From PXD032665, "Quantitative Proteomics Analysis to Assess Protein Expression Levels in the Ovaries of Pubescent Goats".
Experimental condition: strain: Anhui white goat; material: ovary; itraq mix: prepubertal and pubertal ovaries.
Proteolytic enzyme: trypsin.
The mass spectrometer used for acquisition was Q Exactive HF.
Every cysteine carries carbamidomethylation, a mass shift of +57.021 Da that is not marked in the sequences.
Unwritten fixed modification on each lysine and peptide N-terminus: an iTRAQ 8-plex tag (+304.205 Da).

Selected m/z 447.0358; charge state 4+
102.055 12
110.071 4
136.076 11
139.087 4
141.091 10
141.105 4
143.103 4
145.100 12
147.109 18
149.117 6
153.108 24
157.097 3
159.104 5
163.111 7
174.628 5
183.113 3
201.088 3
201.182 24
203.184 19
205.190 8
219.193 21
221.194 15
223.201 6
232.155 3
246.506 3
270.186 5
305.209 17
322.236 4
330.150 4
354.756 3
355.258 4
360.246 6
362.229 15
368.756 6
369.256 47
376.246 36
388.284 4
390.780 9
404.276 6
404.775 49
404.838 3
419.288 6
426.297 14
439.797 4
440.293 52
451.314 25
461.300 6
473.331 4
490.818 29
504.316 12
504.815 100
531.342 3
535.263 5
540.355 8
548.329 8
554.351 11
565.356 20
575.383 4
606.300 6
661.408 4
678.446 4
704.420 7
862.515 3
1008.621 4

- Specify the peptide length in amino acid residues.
  The peptide has 8 residues.

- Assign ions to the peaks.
  504.815 [b4^2], 440.293 [b3^2], 404.775 [b2^2], 369.256 [b1^2], 451.314 [y1], 565.356 [y2], 305.209 [cleaved tag], 102.055 [immonium E], 554.351 [b5^2], 548.329 [y2-NH3], 1008.621 [b4], 661.408 [y3-NH3], 678.446 [y3]

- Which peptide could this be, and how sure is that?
  KAAEVLNK (firm, 99%)

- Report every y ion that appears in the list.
  y1, y2 and y3.

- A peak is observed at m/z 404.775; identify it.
  The signal at m/z 404.775 corresponds to b2^2, namely the first 2 residues (KA), charge 2+.

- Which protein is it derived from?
  RRM domain-containing protein (A0A8C2P474), residues 163 to 170; the same sequence is also encoded elsewhere (other genes: 3).